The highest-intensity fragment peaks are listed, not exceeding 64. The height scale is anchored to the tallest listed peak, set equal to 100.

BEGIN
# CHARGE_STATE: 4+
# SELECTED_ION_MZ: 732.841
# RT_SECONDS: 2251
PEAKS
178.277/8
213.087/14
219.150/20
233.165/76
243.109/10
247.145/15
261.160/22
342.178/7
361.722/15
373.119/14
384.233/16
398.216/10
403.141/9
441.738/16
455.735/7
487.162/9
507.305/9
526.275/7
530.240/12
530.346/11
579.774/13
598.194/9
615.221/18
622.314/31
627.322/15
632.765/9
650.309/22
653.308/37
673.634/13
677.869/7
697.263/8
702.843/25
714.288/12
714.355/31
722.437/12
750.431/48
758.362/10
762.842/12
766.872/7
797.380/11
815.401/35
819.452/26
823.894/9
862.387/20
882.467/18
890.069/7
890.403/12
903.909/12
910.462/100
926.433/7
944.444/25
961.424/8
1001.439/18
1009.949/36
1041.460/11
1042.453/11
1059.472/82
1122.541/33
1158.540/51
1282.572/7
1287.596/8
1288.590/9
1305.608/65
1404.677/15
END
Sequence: FILRGYC[Carbamidomethyl]PDC[Carbamidomethyl]NQVFVDETSTQNHK (near certain)
Molecular formula: C126H190N36O41S2
Bond coverage: 18 of 23
Protein: E3 SUMO-protein ligase ZNF451 (ZNF451, Q9Y4E5)
Protein's organism: Homo sapiens
Precursor neutral mass: 2927.335 Da
Annotation: y(3) at 398.216, y(4) at 526.275, y(5) at 627.322, y(6) at 714.355, y(7) at 815.401, y(8) at 944.444, y(9) at 1059.472, y(9)^2+ at 530.240, y(10) at 1158.540, y(10)^2+ at 579.774, y(11) at 1305.608, y(11)^2+ at 653.308, y(12) at 1404.677, y(12)^2+ at 702.843, y(13)^2+ at 766.872, y(14)^2+ at 823.894, y(15)^2+ at 903.909, y(16)^2+ at 961.424, y(17)^2+ at 1009.949, y(17)^3+ at 673.634, y(22)^3+ at 890.069, b(2) at 261.160, b(4) at 530.346, b(6) at 750.431, b(7) at 910.462, b(7)^2+ at 455.735, b(9) at 1122.541, b(10) at 1282.572, b(12)^2+ at 762.842, y(8)-H2O at 926.433, y(9)-H2O at 1041.460, y(9)-NH3 at 1042.453, y(11)-H2O at 1287.596, y(11)-NH3 at 1288.590, y(13)-NH3^2+ at 758.362, y(17)-NH3^2+ at 1001.439, a(2) at 233.165, a(6) at 722.437, a(7) at 882.467, int PD at 213.087, int VF-CO at 219.150, int NQ at 243.109, int VF at 247.145, int NQV at 342.178, int C[Carbamidomethyl]PD at 373.119, int C[Carbamidomethyl]NQ at 403.141, int PDC[Carbamidomethyl]N at 487.162, int PDC[Carbamidomethyl]NQ at 615.221, int PDC[Carbamidomethyl]NQV at 714.288, y(22)^3+ isotope at 890.403

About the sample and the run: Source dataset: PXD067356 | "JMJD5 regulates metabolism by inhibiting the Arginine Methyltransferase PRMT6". The study's record names Homo sapiens and Mus musculus. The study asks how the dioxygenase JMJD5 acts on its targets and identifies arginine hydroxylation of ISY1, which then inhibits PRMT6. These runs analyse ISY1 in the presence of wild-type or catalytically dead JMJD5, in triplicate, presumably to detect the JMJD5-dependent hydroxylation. The digestion used trypsin. The measurements used Orbitrap Fusion Lumos as the mass spectrometer and HCD for fragmentation.